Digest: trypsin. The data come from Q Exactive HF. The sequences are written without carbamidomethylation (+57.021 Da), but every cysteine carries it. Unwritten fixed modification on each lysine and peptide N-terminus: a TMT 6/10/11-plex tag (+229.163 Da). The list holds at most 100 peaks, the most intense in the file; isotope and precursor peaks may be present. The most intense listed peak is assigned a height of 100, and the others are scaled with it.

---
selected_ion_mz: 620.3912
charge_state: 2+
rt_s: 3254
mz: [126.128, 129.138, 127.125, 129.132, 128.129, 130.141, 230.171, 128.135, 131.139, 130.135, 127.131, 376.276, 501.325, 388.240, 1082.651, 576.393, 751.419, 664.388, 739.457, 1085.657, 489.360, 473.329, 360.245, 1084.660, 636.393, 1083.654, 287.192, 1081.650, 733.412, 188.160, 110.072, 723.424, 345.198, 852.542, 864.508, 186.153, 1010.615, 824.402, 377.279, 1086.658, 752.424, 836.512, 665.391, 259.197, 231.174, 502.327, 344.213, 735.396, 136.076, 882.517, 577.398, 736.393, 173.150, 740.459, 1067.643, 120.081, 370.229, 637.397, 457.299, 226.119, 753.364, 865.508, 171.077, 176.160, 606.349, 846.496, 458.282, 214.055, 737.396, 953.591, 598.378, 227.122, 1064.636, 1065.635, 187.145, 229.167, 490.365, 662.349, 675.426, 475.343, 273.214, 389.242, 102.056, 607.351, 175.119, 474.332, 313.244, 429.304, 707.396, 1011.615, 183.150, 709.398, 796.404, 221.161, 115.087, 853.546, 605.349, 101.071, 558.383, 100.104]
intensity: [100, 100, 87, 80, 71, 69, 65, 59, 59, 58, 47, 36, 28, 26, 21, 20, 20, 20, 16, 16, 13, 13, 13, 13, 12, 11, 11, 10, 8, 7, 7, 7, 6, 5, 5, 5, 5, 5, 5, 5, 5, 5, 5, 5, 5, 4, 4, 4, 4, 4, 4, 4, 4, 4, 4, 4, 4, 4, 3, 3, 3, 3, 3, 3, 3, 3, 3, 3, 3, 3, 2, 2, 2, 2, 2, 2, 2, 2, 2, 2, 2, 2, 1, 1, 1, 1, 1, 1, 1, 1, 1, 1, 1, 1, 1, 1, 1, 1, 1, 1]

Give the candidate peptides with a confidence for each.
GTLYSLK
ID confidence: firm, 99%
Competing matches: -

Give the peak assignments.
126.13	reporter
127.13	reporter
127.13	reporter
128.13	reporter
128.14	reporter
129.13	reporter
129.14	reporter
130.14	reporter
130.14	reporter
131.14	reporter
136.08	immonium Y
230.17	intact tag
231.17	intact tag M+1
259.20	a1
287.19	b1
360.25	a2
370.23	y4^2
376.28	y1
377.28	y1 M+1
388.24	b2
389.24	b2 M+1
473.33	a3
474.33	a3 M+1
489.36	y2
490.37	y2 M+1
501.33	b3
502.33	b3 M+1
558.38	y3-H2O
576.39	y3
577.40	y3 M+1
636.39	a4
637.40	a4 M+1
664.39	b4
665.39	b4 M+1
723.42	a5
733.41	b5-H2O
739.46	y4
740.46	y4 M+1
751.42	b5
752.42	b5 M+1
836.51	a6
846.50	b6-H2O
852.54	y5
853.55	y5 M+1
864.51	b6
865.51	b6 M+1
953.59	y6

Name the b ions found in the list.
b1, b2, b3, b4, b5 and b6.